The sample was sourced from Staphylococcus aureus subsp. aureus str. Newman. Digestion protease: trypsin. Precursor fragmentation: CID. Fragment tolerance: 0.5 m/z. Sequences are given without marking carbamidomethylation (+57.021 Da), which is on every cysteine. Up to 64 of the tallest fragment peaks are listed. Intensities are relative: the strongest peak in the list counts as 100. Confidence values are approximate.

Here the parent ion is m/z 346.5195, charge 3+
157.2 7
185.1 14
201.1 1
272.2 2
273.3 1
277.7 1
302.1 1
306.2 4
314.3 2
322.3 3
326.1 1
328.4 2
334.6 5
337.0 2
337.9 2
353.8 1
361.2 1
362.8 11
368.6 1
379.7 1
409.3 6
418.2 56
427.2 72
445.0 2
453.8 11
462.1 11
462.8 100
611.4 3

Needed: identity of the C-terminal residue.
R, arginine.

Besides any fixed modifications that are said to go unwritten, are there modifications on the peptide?
Yes, the following: a heavy SILAC label on R9.

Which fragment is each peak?
157.2  a2
185.1  y1 or b2
306.2  y5++
314.3  b3
322.3  y2
362.8  y6++
409.3  b4-H2O
418.2  b8-H2O++ or y7-H2O++
453.8  y8-H2O++
462.8  y8++
611.4  y5

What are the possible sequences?
1. IAELGTMHR[Label:13C(6)15N(4)] (0.99)